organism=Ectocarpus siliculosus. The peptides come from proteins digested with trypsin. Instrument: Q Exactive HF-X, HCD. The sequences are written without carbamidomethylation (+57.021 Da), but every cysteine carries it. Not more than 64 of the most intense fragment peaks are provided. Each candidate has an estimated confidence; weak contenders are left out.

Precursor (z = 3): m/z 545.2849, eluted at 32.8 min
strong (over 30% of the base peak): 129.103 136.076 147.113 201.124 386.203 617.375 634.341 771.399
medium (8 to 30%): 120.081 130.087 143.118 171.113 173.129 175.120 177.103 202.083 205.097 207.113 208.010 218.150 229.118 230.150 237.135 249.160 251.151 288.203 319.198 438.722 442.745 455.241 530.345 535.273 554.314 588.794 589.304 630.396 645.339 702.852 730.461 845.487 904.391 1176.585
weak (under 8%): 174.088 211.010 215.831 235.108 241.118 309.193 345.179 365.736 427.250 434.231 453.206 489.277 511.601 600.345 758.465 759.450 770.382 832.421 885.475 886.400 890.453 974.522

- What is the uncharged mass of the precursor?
  1632.833 Da, calculated as (m/z − 1.00728) × 3.

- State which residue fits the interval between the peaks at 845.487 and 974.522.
  For a gap of 129.035, the match is glutamate (E), with residue mass 129.043.

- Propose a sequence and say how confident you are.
  TKDLSDEDISNLRK
Reliability: near certain
Also possible: -

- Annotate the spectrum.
  y1-H2O 129.10; y1-NH3 130.09; y1 147.11; b2 230.15; y5²⁺ 309.19; b3 345.18; y6²⁺ 365.74; y13³⁺ 511.60; y4 530.35; y10²⁺ 588.79; y5-NH3 600.35; y5 617.38; y11²⁺ 645.34; y12²⁺ 702.85; y6 730.46; y7 845.49; b8 904.39; y8 974.52; y10 1176.59